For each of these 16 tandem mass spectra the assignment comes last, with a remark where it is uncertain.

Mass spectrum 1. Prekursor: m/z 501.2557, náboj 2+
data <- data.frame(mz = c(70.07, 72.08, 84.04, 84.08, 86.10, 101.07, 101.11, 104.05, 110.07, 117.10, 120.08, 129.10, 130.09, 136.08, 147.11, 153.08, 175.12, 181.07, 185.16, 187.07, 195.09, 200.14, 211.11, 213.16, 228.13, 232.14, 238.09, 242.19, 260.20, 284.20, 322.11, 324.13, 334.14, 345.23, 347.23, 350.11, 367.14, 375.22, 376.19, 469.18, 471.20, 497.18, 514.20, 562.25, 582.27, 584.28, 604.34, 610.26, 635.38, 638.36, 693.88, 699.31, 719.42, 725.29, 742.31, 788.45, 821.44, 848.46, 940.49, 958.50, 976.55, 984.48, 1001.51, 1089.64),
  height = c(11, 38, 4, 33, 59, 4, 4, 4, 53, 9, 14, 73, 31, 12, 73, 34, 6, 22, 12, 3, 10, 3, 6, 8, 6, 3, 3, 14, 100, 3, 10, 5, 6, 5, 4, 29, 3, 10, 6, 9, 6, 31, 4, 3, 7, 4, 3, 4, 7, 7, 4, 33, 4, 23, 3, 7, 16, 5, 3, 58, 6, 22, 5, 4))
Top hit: (carb)-HGEFIDLK
Confidence: fairly confident, 90%
Monoisotopic mass: 1000.4978 Da | Precursor mass error: -0.9 ppm | Protein match: thioredoxin-dependent peroxiredoxin (NEMVEDRAFT_v1g198315, A7RK73) | Location: 21-28 | Neutral mass: 1000.497 Da
Annotated peaks:
84.04,E-H2O immonium
84.08,K-NH3 immonium
86.10,L/I immonium
101.11,K immonium
110.07,H immonium
120.08,F immonium
129.10,y_1-H2O+
130.09,y_1-NH3+
147.11,y_1+
153.08,a_1+
181.07,b_1+
187.07,GE internal
238.09,b_2+
242.19,y_2-H2O+
260.20,y_2+
334.14,GEF internal
367.14,b_3+
375.22,y_3+
376.19,FID internal
514.20,b_4+
635.38,y_5+
742.31,b_6+
821.44,y_7+

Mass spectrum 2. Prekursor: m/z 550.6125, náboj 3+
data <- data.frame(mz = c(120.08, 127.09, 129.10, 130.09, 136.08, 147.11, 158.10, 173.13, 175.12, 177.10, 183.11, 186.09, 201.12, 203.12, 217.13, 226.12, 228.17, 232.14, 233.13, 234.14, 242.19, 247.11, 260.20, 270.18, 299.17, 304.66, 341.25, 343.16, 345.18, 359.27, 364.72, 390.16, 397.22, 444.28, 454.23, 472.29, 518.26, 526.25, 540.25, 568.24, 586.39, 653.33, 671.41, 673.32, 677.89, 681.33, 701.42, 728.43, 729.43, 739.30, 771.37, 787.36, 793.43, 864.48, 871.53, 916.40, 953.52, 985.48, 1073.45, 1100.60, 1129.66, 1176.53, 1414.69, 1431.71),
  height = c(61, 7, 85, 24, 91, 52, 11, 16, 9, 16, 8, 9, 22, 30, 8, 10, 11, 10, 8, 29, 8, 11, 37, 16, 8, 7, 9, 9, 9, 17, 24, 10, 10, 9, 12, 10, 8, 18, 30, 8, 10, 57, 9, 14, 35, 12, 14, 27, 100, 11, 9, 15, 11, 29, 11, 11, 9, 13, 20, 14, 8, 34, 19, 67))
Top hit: MVKIPYENFYESK as its M+2 isotope
Confidence: confident, 99%
Monoisotopic mass: 1646.8014 Da | Protein match: Failed axon connections homolog (NEMVEDRAFT_v1g98829, A7RZI7) | Location: 28-40 | Neutral mass: 1648.816 Da (M+2 peak)
Annotated peaks:
120.08,F immonium
129.10,y_1-H2O+
130.09,y_1-NH3+
136.08,Y immonium
147.11,y_1+
203.12,a_2+
234.14,y_2+
341.25,VKI internal
345.18,y_3-H2O+
390.16,PYE internal
472.29,b_4+
526.25,y_4+
673.32,y_5+
787.36,y_6+
916.40,y_7+
1176.53,y_9+

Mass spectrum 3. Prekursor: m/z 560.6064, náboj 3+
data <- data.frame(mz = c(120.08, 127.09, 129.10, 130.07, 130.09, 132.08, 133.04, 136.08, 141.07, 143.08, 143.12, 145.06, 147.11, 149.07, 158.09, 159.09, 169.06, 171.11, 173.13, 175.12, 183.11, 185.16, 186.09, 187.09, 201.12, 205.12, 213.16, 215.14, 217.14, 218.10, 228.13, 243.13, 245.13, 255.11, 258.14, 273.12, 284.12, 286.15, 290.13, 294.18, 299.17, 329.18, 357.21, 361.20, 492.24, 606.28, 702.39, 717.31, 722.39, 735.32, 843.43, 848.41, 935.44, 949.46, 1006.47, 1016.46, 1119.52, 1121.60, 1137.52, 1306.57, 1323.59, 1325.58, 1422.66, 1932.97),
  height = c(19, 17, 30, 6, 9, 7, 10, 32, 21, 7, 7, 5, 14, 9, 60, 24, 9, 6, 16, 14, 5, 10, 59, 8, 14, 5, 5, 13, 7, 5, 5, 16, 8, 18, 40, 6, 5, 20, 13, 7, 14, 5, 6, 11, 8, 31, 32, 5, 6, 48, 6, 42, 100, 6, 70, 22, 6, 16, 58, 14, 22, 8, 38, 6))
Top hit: SGIVWMGSC(cam)PSGWKK
Confidence: confident, 99%
Monoisotopic mass: 1678.7960 Da | Precursor mass error: +0.8 ppm | Neutral mass: 1678.797 Da
Annotated peaks:
129.10,y_1-H2O+
130.09,y_1-NH3+
133.04,C(cam) immonium
145.06,b_2+
147.11,y_1+
159.09,W immonium
258.14,b_3+
357.21,b_4+
702.39,y_6+
949.46,y_8+
1006.47,y_9+
1137.52,y_10+
1306.57,y_11-NH3+
1323.59,y_11+
1422.66,y_12+

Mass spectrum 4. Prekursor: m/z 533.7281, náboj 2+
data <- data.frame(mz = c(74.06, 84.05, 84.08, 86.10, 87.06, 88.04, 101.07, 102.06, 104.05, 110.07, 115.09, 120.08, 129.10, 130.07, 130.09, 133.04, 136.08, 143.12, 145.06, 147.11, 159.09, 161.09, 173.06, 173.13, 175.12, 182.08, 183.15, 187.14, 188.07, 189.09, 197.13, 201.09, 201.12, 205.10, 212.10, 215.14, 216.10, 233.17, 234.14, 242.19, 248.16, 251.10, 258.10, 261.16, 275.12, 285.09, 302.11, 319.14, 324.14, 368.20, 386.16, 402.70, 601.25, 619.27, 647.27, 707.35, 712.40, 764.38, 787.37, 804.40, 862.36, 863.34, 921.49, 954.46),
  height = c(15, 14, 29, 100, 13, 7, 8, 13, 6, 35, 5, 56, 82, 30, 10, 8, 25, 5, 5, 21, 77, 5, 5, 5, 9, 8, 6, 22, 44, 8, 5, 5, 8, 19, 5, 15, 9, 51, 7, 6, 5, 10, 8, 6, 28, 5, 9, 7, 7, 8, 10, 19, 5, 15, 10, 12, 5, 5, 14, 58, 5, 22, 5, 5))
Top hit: HHEGWTNW
Confidence: tentative, 45%
Neutral mass: 1065.442 Da
Annotated peaks:
74.06,T immonium
84.05,E-H2O immonium
87.06,N immonium
102.06,E immonium
110.07,H immonium
159.09,W immonium
205.10,y_1+
275.12,b_2+
302.11,y_2-NH3+
319.14,y_2+
324.14,b_5++
386.16,b_3-H2O+
619.27,a_5+
647.27,b_5+
862.36,b_7+

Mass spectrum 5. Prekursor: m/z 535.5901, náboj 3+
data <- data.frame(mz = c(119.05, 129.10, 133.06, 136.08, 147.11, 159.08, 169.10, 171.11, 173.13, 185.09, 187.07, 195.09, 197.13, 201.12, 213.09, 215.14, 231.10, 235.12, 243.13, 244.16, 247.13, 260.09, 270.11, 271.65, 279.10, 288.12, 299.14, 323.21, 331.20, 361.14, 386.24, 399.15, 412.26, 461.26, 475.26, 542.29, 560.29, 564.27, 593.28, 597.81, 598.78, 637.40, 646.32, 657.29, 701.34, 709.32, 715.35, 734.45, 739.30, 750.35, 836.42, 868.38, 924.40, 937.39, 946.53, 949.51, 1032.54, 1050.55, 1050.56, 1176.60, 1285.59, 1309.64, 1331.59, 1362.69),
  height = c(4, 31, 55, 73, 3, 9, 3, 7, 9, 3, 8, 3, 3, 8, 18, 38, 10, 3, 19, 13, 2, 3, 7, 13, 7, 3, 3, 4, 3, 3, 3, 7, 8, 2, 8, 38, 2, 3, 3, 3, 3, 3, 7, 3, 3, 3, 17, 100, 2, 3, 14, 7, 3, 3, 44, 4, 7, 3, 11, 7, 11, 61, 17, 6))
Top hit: LGSKPHSELTSGDYN
Confidence: confident, 99%
Monoisotopic mass: 1603.7478 Da | Precursor mass error: +0.4 ppm | Protein match: ShKT domain-containing protein (NEMVEDRAFT_v1g214461, A7SMA6) | Location: 89-103 | Neutral mass: 1603.748 Da
Annotated peaks:
133.06,y_1+
136.08,Y immonium
171.11,b_2+
260.09,SGD internal
279.10,y_2-NH3+
361.14,TSGD internal
386.24,b_4+
475.26,b_9++
560.29,b_11-H2O++
597.81,b_12++
646.32,b_13-H2O++
709.32,y_13-NH3++
836.42,b_8+
949.51,b_9+
1032.54,b_10-H2O+
1050.56,b_10+
1176.60,b_12-H2O+
1309.64,b_13+

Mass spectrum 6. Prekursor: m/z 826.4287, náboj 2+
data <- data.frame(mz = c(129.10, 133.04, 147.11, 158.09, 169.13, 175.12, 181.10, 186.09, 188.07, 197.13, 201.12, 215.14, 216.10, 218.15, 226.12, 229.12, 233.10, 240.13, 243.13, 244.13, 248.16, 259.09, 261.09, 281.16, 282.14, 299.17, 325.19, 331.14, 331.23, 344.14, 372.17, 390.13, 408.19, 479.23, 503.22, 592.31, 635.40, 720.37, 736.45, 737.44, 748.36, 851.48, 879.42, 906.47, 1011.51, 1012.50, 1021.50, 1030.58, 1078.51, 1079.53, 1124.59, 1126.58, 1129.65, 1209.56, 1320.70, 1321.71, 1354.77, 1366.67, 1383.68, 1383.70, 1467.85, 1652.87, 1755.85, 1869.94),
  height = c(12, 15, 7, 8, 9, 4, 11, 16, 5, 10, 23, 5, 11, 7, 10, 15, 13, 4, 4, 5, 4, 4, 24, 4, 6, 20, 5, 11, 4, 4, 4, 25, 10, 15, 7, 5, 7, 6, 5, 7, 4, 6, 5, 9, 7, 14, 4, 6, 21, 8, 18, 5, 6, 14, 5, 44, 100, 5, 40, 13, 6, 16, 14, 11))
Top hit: LGC(cam)PVLC(cam)DTPLHIR as its M+1 isotope
Confidence: fairly confident, 90%
Monoisotopic mass: 1649.8382 Da | Protein match: P-type domain-containing protein (NEMVEDRAFT_v1g165897, A7S392) | Location: 730-743 | Neutral mass: 1650.843 Da (M+1 peak)
Annotated peaks:
133.04,C(cam) immonium
158.09,y_1-NH3+
175.12,y_1+
331.14,b_3+
635.40,y_5+
736.45,y_6+
851.48,y_7+
1011.51,y_8+
1124.59,y_9+
1320.70,y_11+
1321.71,y_11+ 13C

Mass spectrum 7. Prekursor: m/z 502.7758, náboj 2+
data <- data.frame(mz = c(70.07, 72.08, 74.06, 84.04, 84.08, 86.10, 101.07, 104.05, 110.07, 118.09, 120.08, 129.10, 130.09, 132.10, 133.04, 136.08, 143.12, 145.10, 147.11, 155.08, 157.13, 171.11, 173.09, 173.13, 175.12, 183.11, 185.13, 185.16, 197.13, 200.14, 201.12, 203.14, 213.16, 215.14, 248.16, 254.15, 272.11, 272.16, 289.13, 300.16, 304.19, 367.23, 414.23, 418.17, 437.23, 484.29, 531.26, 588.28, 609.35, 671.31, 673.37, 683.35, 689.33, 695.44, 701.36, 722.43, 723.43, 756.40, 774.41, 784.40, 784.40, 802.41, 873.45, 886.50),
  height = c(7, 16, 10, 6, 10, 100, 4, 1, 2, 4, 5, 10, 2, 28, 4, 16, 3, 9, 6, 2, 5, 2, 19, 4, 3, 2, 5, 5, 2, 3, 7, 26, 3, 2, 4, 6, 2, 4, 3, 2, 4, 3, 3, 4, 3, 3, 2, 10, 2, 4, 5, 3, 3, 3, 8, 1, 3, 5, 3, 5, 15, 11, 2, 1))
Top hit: C(cam)KEIGITAL
Confidence: confident, 99%
Monoisotopic mass: 1003.5372 Da | Precursor mass error: -0.2 ppm | Protein match: 40S ribosomal protein S14 (NEMVEDRAFT_v1g165664, A7S2J5) | Location: 87-95 | Neutral mass: 1003.537 Da
Annotated peaks:
74.06,T immonium
84.04,E-H2O immonium
84.08,K-NH3 immonium
86.10,L/I immonium
132.10,y_1+
133.04,a_1+
143.12,IG-CO internal
145.10,TA-CO internal
155.08,TA-H2O internal
171.11,IG internal
173.09,TA internal
185.13,y_2-H2O+
197.13,IT-H2O internal
203.14,y_2+
215.14,IT internal
254.15,GIT-H2O internal
272.11,b_2-NH3+
272.16,GIT internal
289.13,b_2+
300.16,EIG internal
304.19,y_3+
418.17,b_3+
437.23,b_8++
531.26,b_4+
588.28,b_5+
673.37,a_6+
683.35,b_6-H2O+
701.36,b_6+
774.41,a_7+
784.40,b_7-H2O+
802.41,b_7+
873.45,b_8+

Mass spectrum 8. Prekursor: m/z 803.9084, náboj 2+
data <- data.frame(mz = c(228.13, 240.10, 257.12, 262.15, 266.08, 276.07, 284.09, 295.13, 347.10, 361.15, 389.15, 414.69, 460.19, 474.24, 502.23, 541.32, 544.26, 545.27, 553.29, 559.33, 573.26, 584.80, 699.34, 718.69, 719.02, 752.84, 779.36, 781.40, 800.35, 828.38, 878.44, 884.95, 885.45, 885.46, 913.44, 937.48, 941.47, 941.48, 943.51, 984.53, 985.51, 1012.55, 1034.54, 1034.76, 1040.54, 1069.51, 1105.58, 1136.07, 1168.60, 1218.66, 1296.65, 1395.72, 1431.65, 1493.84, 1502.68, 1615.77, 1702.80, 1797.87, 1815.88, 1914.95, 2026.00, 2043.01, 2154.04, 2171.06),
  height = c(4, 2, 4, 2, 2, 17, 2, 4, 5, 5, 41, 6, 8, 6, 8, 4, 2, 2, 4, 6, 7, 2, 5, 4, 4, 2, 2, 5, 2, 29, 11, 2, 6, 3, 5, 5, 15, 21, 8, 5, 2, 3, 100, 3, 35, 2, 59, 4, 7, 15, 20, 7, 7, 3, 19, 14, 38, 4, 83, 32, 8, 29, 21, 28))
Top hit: C(cam)DLIAPGVFNMLTR
Confidence: fairly confident, 90%
Monoisotopic mass: 1605.8007 Da | Precursor mass error: +1.0 ppm | Protein match: Serpin domain-containing protein (NEMVEDRAFT_v1g122048, A7SKW7) | Location: 138-151 | Neutral mass: 1605.802 Da
Annotated peaks:
276.07,b_2+
361.15,a_3+
389.15,b_3+
474.24,a_4+
502.23,b_4+
545.27,a_5+
553.29,y_10++
573.26,b_5+
781.40,y_6+
937.48,y_8+
1034.54,y_9+
1069.51,b_10-H2O+
1105.58,y_10+
1218.66,y_11+

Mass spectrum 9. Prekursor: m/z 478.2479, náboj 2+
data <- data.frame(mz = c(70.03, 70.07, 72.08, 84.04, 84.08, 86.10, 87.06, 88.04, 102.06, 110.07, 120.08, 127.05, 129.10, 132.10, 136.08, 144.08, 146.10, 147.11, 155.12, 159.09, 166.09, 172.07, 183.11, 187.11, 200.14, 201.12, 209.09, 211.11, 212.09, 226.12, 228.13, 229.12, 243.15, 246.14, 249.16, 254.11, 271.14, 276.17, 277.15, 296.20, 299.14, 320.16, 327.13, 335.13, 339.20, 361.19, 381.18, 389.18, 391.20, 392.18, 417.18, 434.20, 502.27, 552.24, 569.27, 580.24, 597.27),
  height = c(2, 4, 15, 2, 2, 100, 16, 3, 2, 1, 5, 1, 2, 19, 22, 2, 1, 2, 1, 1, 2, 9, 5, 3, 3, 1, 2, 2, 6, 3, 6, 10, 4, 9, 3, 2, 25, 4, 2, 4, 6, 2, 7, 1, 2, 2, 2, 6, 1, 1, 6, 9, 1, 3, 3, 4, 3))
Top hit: NGVYYLNL
Confidence: confident, 99%
Monoisotopic mass: 954.4811 Da | Precursor mass error: +0.2 ppm | Neutral mass: 954.481 Da
Annotated peaks:
72.08,V immonium
86.10,L/I immonium
87.06,a_1+
132.10,y_1+
136.08,Y immonium
144.08,a_2+
172.07,b_2+
228.13,y_2-H2O+
229.12,y_2-NH3+
243.15,a_3+
246.14,y_2+
249.16,YL-CO internal
254.11,b_3-NH3+
271.14,b_3+
277.15,YL internal
299.14,YY-CO internal
320.16,GVY internal
327.13,YY internal
391.20,YLN internal
417.18,b_4-NH3+
434.20,b_4+
569.27,a_5+
580.24,b_5-NH3+
597.27,b_5+

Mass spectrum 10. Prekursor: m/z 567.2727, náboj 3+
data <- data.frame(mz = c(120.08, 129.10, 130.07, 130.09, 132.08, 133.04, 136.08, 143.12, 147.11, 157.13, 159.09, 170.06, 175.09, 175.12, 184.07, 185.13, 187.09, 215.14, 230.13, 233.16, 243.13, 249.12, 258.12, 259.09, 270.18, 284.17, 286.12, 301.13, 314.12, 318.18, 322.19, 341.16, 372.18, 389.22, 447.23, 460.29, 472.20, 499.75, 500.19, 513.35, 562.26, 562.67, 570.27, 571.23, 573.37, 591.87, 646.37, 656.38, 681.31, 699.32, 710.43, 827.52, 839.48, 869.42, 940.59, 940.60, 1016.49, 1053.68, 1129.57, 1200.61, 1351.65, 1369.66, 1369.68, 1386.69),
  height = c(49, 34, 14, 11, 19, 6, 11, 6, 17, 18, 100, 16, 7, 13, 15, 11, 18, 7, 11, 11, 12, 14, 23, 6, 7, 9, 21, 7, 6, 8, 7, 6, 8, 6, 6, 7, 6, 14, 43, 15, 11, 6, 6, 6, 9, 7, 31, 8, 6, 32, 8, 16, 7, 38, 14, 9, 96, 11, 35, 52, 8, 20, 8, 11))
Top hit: C(pyrocam)GIWAIFGIHDYHK
Confidence: leaning, 70%
Neutral mass: 1698.796 Da
Annotated peaks:
120.08,F immonium
129.10,y_1-H2O+
130.09,y_1-NH3+
136.08,Y immonium
147.11,y_1+
157.13,AI-CO internal
159.09,W immonium
185.13,AI internal
230.13,WA-CO internal
258.12,WA internal
284.17,y_2+
286.12,a_3+
301.13,YH internal
314.12,b_3+
318.18,IFG internal
341.16,y_5-H2O++
389.22,AIFG internal
447.23,y_3+
472.20,a_4+
499.75,y_8-H2O++
500.19,b_4+
562.26,y_4+
571.23,b_5+
681.31,y_5-H2O+
699.32,y_5+
869.42,y_7+
1016.49,y_8+
1129.57,y_9+
1200.61,y_10+
1369.66,y_11-NH3+
1386.69,y_11+

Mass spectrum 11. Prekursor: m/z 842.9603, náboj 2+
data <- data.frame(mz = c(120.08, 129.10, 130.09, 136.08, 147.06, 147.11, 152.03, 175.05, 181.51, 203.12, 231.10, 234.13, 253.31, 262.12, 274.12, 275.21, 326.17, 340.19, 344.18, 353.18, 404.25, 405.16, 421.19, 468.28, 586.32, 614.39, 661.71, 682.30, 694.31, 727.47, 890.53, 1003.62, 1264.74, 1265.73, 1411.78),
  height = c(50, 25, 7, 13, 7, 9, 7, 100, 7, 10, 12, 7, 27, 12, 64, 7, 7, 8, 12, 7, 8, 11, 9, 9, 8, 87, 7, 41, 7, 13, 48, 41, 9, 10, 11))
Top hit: (carb)-MVFNFLYLPIEKK
Confidence: fairly confident, 90%
Monoisotopic mass: 1683.9058 Da | Precursor mass error: +0.1 ppm | Protein match: C2 domain-containing protein (NEMVEDRAFT_v1g98802, A7RZG6) | Location: 1659-1671 | Neutral mass: 1683.906 Da
Annotated peaks:
120.08,F immonium
129.10,y_1-H2O+
130.09,y_1-NH3+
136.08,Y immonium
147.06,a_1+
147.11,y_1+
175.05,b_1+
234.13,FN-CO internal
262.12,FN internal
274.12,b_2+
275.21,y_2+
340.19,PIE internal
404.25,y_3+
421.19,b_3+
468.28,PIEK internal
614.39,y_5+
682.30,b_5+
727.47,y_6+
890.53,y_7+
1003.62,y_8+
1264.74,y_10+
1411.78,y_11+

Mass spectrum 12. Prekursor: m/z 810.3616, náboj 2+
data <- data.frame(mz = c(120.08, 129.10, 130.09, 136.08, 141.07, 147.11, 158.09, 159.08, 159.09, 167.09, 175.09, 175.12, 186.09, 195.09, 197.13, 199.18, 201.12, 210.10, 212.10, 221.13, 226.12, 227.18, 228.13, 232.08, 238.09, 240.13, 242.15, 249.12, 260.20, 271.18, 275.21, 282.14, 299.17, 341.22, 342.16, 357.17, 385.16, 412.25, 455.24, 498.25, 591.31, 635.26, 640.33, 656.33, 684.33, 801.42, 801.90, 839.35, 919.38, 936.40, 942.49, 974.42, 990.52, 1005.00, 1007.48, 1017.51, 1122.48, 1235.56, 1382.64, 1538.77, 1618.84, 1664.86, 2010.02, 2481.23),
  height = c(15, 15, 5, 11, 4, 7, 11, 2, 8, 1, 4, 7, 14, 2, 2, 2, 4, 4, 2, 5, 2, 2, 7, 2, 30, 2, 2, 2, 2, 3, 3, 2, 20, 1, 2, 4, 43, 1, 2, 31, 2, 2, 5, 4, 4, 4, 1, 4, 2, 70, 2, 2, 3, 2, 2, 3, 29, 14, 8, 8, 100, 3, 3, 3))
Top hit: (carb)-GHFLWPGFGENC(cam)R
Confidence: fairly confident, 85%
Monoisotopic mass: 1618.7099 Da | Precursor mass error: -0.8 ppm | Protein match: phosphoenolpyruvate carboxykinase (GTP) (NEMVEDRAFT_v1g103590, A7S418) | Location: 522-534 | Neutral mass: 1618.709 Da
Annotated peaks:
120.08,F immonium
158.09,y_1-NH3+
159.09,W immonium
175.12,y_1+
210.10,a_2+
238.09,b_2+
357.17,a_3+
385.16,b_3+
498.25,b_4+
635.26,y_5+
656.33,a_5+
684.33,b_5+
839.35,y_7+
919.38,y_8-NH3+
936.40,y_8+
1122.48,y_9+
1235.56,y_10+
1382.64,y_11+

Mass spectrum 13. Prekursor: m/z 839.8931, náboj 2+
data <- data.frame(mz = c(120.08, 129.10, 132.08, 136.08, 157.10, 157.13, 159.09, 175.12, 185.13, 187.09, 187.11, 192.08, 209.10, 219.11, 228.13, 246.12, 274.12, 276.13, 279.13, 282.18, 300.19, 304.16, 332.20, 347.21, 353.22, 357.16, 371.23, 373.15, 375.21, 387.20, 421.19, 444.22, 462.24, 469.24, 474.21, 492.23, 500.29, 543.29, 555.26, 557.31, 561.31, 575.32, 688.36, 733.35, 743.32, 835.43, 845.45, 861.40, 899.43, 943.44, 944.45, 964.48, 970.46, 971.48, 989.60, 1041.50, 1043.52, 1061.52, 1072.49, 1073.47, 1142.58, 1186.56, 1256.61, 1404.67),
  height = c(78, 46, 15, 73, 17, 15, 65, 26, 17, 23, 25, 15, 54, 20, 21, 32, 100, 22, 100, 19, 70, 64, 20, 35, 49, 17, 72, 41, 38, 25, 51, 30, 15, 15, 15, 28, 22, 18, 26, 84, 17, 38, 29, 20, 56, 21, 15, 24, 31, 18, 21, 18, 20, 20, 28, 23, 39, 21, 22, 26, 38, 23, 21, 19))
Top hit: SWFAIESLGMC(cam)FTK as its M+2 isotope
Confidence: fairly confident, 90%
Monoisotopic mass: 1675.7738 Da | Protein match: VWFA domain-containing protein (NEMVEDRAFT_v1g242423, A7S2L7) | Location: 117-130 | Neutral mass: 1677.772 Da (M+2 peak)
Annotated peaks:
120.08,F immonium
129.10,y_1-H2O+
159.09,W immonium
246.12,a_2+
274.12,b_2+
332.20,FAI internal
421.19,b_3+
474.21,b_4-H2O+
492.23,b_4+
555.26,y_4+
743.32,y_6+
943.44,y_8+
944.45,y_8+ 13C
1072.49,y_9+
1256.61,y_11+

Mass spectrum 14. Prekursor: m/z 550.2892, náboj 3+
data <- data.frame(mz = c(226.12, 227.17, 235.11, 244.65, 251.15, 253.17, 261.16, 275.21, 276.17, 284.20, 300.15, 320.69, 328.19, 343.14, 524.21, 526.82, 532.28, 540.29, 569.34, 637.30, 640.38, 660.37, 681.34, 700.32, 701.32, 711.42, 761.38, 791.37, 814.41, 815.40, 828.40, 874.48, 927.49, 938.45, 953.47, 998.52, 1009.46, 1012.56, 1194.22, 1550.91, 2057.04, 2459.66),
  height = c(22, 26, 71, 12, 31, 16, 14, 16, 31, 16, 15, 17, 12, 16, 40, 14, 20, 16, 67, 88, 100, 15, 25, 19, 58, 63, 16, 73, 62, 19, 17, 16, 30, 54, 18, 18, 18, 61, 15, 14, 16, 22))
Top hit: (carb)-DDIHLPGFAAFFKK
Confidence: leaning, 75%
Neutral mass: 1647.846 Da
Annotated peaks:
251.15,IH internal
275.21,y_2+
276.17,FK internal
320.69,y_5++
524.21,b_4+
569.34,y_4+
637.30,b_5+
640.38,y_5+
711.42,y_6+
791.37,b_7+
938.45,b_8+
1009.46,b_9+
1012.56,y_9+

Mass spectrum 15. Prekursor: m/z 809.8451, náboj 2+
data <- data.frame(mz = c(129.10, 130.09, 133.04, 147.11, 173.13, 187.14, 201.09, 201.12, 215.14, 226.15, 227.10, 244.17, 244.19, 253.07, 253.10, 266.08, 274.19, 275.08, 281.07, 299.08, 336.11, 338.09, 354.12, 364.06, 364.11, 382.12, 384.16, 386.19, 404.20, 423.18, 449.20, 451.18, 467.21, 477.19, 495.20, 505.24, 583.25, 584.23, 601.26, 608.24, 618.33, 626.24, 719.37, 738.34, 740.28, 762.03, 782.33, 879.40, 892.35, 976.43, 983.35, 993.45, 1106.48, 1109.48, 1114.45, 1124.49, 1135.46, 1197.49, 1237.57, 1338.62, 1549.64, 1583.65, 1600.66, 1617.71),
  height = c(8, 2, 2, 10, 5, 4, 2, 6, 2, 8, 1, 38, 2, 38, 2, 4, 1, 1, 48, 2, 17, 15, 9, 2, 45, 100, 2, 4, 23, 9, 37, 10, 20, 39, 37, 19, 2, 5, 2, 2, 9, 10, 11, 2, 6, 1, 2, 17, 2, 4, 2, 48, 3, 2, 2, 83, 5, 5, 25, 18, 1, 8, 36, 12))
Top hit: C(pyrocam)HTIMNC(cam)TLTC(cam)PK
Confidence: fairly confident, 90%
Monoisotopic mass: 1617.6772 Da | Precursor mass error: -0.9 ppm | Protein match: Succinate dehydrogenase [ubiquinone] iron-sulfur subunit, mitochondrial (NEMVEDRAFT_v1g181975, A7RU24) | Location: 245-257 | Neutral mass: 1617.676 Da
Annotated peaks:
129.10,y_1-H2O+
130.09,y_1-NH3+
133.04,C(cam) immonium
147.11,y_1+
187.14,TI-CO internal
215.14,TI internal
226.15,y_2-H2O+
244.17,y_2+
253.07,a_2+
275.08,NC(cam) internal
281.07,b_2+
354.12,a_3+
364.11,b_3-H2O+
382.12,b_3+
386.19,y_3-H2O+
404.20,y_3+
467.21,a_4+
477.19,b_4-H2O+
495.20,b_4+
505.24,y_4+
618.33,y_5+
626.24,b_5+
719.37,y_6+
738.34,y_12++
740.28,b_6+
879.40,y_7+
976.43,y_8-NH3+
983.35,b_8-H2O+
993.45,y_8+
1106.48,y_9-H2O+
1114.45,b_9+
1124.49,y_9+
1197.49,b_10-H2O+
1237.57,y_10+
1338.62,y_11+

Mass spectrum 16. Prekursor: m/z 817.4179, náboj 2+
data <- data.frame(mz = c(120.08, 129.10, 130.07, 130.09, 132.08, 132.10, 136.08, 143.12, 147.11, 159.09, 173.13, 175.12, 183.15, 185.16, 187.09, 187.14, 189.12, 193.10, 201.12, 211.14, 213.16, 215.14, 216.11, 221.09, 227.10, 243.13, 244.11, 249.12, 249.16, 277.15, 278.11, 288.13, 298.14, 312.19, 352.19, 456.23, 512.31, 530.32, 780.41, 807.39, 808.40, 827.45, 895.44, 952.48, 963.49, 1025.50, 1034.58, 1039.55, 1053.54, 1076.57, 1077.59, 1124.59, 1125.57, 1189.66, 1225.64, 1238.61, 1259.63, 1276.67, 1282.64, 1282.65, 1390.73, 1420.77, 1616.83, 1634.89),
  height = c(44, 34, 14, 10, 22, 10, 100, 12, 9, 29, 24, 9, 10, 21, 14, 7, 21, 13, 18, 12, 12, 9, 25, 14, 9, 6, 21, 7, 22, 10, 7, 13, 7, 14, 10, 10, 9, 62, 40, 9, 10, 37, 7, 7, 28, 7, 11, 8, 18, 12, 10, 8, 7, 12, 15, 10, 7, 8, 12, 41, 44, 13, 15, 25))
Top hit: GWGGSLLRPEATGYGL
Confidence: confident, 99%
Monoisotopic mass: 1632.8260 Da | Precursor mass error: -2.9 ppm | Protein match: Glutamate dehydrogenase (NEMVEDRAFT_v1g169502, A7SE06) | Location: 201-216 | Neutral mass: 1632.821 Da
Annotated peaks:
132.10,y_1+
136.08,Y immonium
159.09,W immonium
173.13,SL-CO internal
189.12,y_2+
193.10,GY-CO internal
201.12,SL internal
216.11,a_2+
221.09,GY internal
227.10,PE internal
244.11,b_2+
278.11,GYG internal
298.14,PEA internal
352.19,y_3+
807.39,y_8+
827.45,b_8+
963.49,y_9+
1053.54,b_10+
1076.57,y_10+
1124.59,b_11+
1189.66,y_11+
1225.64,b_12+
1282.65,b_13+
1390.73,y_14+

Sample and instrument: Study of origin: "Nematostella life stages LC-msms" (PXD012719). The sample originates from Nematostella vectensis. The proteins were cleaved with trypsin. Note that the instrument was Q Exactive. Peaks come from MaxQuant's processed lists, in which most multiply charged fragments are given as 1+.